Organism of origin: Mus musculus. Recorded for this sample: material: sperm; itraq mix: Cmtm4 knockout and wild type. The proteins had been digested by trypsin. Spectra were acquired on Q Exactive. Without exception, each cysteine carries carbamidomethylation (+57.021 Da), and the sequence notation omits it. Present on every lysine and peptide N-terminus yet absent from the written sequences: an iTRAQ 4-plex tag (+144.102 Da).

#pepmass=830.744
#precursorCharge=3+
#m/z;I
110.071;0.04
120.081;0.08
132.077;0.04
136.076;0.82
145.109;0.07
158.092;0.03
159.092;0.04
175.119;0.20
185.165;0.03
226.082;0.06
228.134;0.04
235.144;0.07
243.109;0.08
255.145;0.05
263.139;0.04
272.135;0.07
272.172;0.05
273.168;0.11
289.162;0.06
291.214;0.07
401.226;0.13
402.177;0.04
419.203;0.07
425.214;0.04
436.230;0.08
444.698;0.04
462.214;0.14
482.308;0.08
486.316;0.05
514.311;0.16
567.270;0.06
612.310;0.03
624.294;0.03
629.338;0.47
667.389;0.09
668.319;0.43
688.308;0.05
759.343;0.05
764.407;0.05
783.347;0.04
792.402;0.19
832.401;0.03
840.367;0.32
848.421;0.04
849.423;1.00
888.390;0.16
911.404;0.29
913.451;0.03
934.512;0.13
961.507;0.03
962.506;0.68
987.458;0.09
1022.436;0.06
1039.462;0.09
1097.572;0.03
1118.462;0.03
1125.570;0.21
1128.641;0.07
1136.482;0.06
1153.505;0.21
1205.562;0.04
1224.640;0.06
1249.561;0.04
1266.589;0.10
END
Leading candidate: QQLDYGIYVINQAGDTMFNR (99%)
PTMs: only the fixed ones; Elemental formula: C107[13C]3H168N29[15N]O34S; Theoretical neutral mass: 2489.2131 Da; Intensity explained: 83%; Bond coverage: 19 of 19; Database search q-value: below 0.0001; Protein match: Beta-1,4-galactosyltransferase 1 (B4galt1, P15535); Residues: 206-225; Taxon: Mus musculus; Measured neutral mass: 2489.210 Da; Residues the ladder does not order: none
Interpreted peaks:
120.081 → immonium F
136.076 → immonium Y
145.109 → intact tag
158.092 → y(1)-NH3
175.119 → y(1)
228.134 → internal-IN
235.144 → internal-YV-CO
243.109 → internal-NQ
263.139 → internal-YV
272.135 → y(2)-NH3
273.168 → b(1)
289.162 → y(2)
401.226 → b(2)
419.203 → y(3)-NH3
436.230 → y(3)
486.316 → a(3)
514.311 → b(3)
567.270 → y(4)
612.310 → b(4)-NH3
629.338 → b(4)
668.319 → y(5)
764.407 → a(5)
783.347 → y(6)
792.402 → b(5)
832.401 → b(6)-NH3
840.367 → y(7)
849.423 → b(6)
911.404 → y(8)
934.512 → a(7)
962.506 → b(7)
1022.436 → y(9)-NH3
1039.462 → y(9)
1097.572 → a(8)
1125.570 → b(8)
1136.482 → y(10)-NH3
1153.505 → y(10)
1224.640 → b(9)
1249.561 → y(11)-NH3
1266.589 → y(11)